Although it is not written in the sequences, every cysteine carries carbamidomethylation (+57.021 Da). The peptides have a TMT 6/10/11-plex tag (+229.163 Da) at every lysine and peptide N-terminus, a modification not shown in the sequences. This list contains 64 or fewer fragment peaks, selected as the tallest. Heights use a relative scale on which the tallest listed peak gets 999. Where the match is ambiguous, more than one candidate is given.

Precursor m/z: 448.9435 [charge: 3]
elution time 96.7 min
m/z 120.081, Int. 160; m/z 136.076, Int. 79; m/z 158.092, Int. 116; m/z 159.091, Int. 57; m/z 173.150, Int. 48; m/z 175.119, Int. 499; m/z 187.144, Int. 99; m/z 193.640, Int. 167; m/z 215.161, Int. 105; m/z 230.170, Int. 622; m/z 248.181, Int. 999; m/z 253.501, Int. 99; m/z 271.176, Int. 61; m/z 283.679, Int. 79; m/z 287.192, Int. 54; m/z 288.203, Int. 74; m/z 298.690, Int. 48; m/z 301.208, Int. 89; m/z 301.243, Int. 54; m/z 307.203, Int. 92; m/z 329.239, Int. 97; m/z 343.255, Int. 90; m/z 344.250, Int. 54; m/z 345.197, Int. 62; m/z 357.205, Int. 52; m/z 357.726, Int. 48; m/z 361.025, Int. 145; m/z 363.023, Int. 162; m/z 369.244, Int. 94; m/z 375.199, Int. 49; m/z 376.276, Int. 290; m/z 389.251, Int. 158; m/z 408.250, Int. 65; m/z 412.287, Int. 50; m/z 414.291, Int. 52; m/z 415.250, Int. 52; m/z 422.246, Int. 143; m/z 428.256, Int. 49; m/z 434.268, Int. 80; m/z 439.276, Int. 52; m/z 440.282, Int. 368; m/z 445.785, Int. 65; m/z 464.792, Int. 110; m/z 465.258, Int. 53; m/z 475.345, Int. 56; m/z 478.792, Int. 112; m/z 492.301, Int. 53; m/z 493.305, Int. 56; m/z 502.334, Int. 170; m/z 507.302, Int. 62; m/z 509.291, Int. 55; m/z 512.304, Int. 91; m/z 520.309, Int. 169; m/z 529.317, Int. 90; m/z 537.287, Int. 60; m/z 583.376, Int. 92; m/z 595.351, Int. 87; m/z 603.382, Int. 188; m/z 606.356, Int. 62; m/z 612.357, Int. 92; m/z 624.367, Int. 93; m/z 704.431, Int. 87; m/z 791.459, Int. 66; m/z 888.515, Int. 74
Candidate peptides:
1. RAPSTTLTLR	99%
Mods: only the fixed ones | Monoisotopic mass: 1343.8088 Da | Mass error: -0.1 ppm | Intensity explained: 41% | Backbone bonds with an ion: 9 of 9 | Observed mass: 1343.809 Da
Annotated peaks:
m/z 120.081, Int. 160 <none>; m/z 136.076, Int. 79 <none>; m/z 158.092, Int. 116 <y1-NH3>; m/z 159.091, Int. 57 <none>; m/z 173.150, Int. 48 <none>; m/z 175.119, Int. 499 <y1>; m/z 187.144, Int. 99 <none>; m/z 193.640, Int. 167 <b1^2>; m/z 215.161, Int. 105 <none>; m/z 230.170, Int. 622 <whole tag>; m/z 248.181, Int. 999 <none>; m/z 253.501, Int. 99 <none>; m/z 271.176, Int. 61 <y2-NH3>; m/z 283.679, Int. 79 <none>; m/z 287.192, Int. 54 <none>; m/z 288.203, Int. 74 <y2>; m/z 298.690, Int. 48 <none>; m/z 301.208, Int. 89 <none>; m/z 301.243, Int. 54 <none>; m/z 307.203, Int. 92 <none>; m/z 329.239, Int. 97 <none>; m/z 343.255, Int. 90 <none>; m/z 344.250, Int. 54 <none>; m/z 345.197, Int. 62 <none>; m/z 357.205, Int. 52 <none>; m/z 357.726, Int. 48 <none>; m/z 361.025, Int. 145 <none>; m/z 363.023, Int. 162 <none>; m/z 369.244, Int. 94 <none>; m/z 375.199, Int. 49 <none>; m/z 376.276, Int. 290 <none>; m/z 389.251, Int. 158 <y3>; m/z 408.250, Int. 65 <none>; m/z 412.287, Int. 50 <none>; m/z 414.291, Int. 52 <none>; m/z 415.250, Int. 52 <none>; m/z 422.246, Int. 143 <b6^2>; m/z 428.256, Int. 49 <none>; m/z 434.268, Int. 80 <none>; m/z 439.276, Int. 52 <none>; m/z 440.282, Int. 368 <b2-NH3>; m/z 445.785, Int. 65 <none>; m/z 464.792, Int. 110 <none>; m/z 465.258, Int. 53 <none>; m/z 475.345, Int. 56 <none>; m/z 478.792, Int. 112 <b7^2>; m/z 492.301, Int. 53 <none>; m/z 493.305, Int. 56 <none>; m/z 502.334, Int. 170 <y4>; m/z 507.302, Int. 62 <none>; m/z 509.291, Int. 55 <none>; m/z 512.304, Int. 91 <none>; m/z 520.309, Int. 169 <b8-H2O^2>; m/z 529.317, Int. 90 <b8^2>; m/z 537.287, Int. 60 <none>; m/z 583.376, Int. 92 <none>; m/z 595.351, Int. 87 <none>; m/z 603.382, Int. 188 <y5>; m/z 606.356, Int. 62 <none>; m/z 612.357, Int. 92 <none>; m/z 624.367, Int. 93 <b4-NH3>; m/z 704.431, Int. 87 <y6>; m/z 791.459, Int. 66 <y7>; m/z 888.515, Int. 74 <y8>

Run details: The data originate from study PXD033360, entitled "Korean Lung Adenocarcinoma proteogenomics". Derived from Homo sapiens. Sample details: material: lung tissue; clinical group: never-smoker lung adenocarcinoma without EGFR or ALK alteration; extract: tryptic peptides, high-pH reversed-phase fraction, global proteome; fraction: 23. The protease used was trypsin. Spectra from Q Exactive, fragmentation method HCD.